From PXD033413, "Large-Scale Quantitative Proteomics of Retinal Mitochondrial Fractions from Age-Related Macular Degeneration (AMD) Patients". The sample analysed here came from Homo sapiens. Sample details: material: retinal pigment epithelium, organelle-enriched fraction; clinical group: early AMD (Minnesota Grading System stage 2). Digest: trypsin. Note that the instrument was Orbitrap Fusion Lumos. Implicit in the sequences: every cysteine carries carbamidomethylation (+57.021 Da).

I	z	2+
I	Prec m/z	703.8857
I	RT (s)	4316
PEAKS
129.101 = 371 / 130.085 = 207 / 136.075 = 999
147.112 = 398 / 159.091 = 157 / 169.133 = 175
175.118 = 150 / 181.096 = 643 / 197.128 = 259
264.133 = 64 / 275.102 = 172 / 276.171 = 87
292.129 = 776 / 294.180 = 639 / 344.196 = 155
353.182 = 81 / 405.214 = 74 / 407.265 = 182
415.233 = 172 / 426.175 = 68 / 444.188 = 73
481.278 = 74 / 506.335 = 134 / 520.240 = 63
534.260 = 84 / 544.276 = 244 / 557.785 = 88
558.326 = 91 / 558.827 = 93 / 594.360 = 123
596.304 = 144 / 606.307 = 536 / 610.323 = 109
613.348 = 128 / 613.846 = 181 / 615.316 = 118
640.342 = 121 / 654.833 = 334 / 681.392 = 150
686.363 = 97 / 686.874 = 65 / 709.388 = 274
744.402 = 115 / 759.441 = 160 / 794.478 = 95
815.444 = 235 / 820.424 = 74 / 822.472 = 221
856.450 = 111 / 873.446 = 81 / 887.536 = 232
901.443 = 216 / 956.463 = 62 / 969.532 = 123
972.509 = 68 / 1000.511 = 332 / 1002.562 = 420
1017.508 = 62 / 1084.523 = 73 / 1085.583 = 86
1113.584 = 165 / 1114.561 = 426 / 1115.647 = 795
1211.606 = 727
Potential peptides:
  YQLDKD[-18.0106]GVVLFK	probable, 85%
  another sequence or form	unlikely, 15%
Modifications: dehydration on D6 | Formula: C67H103N15O18 | Monoisotopic mass: 1405.7606 Da | Precursor error: -2.6 ppm | Matched intensity: 51% | Backbone bonds with an ion: 8 of 11 | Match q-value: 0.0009 | From protein: Protein disulfide-isomerase (P4HB, P07237) | Position in protein: 196-207 | Observed mass: 1405.757 Da | Residues whose order the peaks leave open: Y1-Q2, D6-V8
Peak labels: 136.08 immonium Y, 1115.65 y10, 292.13 b2, 294.18 y2, 1002.56 y9, 147.11 y1, 129.10 y1-H2O, 1000.51 b9, 887.54 y8, 901.44 b8, 130.09 y1-NH3, 407.27 y3, 613.85 y11-NH3^2+, 275.10 b2-NH3, 1113.58 b10, 759.44 y7, 506.34 y4, 613.35 y11-H2O^2+, 558.83 y10^2+ 13C, 558.33 y10^2+, 276.17 y2-H2O, 873.45 a8, 353.18 internal D[-18.0106]GVV, 405.21 b3, 972.51 a9, 264.13 a2, 520.24 b4